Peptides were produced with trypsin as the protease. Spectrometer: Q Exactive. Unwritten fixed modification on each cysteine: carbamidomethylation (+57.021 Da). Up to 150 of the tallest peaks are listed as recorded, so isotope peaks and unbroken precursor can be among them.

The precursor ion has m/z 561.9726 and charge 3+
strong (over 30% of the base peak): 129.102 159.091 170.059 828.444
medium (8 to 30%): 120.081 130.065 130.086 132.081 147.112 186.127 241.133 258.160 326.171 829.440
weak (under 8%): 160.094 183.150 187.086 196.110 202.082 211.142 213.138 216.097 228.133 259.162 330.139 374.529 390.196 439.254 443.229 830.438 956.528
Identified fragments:
- 147.11: y1 +K
- 390.20: y3 +NE
- 828.44: y7
- 956.53: y8 +K
- 129.10: y1-18
- 130.09: y1-17
- 187.09: y3-17^2
- 258.16: a2
- 326.17: int. PLD
- 330.14: int. QSN
- 439.25: int. PLDI
- 159.09: W immonium
- 160.09: W immonium 13C
- 259.16: a2 13C
- 829.44: y7 13C
- 830.44: y7 13C2
Best match: WVQSNLKPLDINEK
Confidence: very likely
Calculated mass: 1682.8992 Da | Precursor error: -1.9 ppm | Backbone bonds with an ion: 4 of 13 | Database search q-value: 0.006